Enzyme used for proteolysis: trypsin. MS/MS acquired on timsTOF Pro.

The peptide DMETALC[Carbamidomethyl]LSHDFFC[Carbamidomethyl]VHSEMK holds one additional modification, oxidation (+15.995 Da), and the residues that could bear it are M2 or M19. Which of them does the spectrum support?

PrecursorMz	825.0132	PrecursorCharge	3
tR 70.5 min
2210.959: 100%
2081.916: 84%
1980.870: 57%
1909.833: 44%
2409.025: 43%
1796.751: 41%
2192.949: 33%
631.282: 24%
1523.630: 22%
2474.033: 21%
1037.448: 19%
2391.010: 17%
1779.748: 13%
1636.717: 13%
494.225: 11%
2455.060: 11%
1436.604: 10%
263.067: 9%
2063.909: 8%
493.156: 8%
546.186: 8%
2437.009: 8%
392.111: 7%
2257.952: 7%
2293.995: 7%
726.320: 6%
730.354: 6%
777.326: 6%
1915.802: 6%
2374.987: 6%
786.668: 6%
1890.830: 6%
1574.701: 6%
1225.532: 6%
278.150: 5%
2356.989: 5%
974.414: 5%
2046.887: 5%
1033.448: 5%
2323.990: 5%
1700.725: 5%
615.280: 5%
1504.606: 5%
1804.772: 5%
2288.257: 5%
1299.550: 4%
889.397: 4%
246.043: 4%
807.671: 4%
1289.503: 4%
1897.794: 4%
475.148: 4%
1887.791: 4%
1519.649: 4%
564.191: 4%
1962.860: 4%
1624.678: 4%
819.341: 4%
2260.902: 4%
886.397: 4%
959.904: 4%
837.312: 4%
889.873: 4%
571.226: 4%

Ion evidence (y16 at 1980.870, y17 at 2081.916 and y18 at 2210.959) fits M2, not M19. The position is M2, as in DM[Oxidation]ETALC[Carbamidomethyl]LSHDFFC[Carbamidomethyl]VHSEMK.

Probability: 99%
Explained peaks: b2 (263.067) | y2 (278.150) | b3 (392.111) | b4-H2O (475.148) | b4 (493.156) | y4 (494.225) | b5-H2O (546.186) | b5 (564.191) | y5 (631.282) | y6 (730.354) | y19³⁺ (786.668) | precursor-NH3³⁺ (819.341) | b7 (837.312) | b8-CH4SO (886.397) | y14-H2O²⁺ (889.873) | b11 (1289.503) | y10 (1299.550) | b12 (1436.604) | b13-CH4SO (1519.649) | y12 (1523.630) | y13 (1636.717) | y14-NH3 (1779.748) | y14 (1796.751) | y15 (1909.833) | b16-CH4SO (1915.802) | y16-H2O (1962.860) | y16 (1980.870) | y17-H2O (2063.909) | y17 (2081.916) | y18-H2O (2192.949) | y18 (2210.959) | y19-CH4SO (2293.995)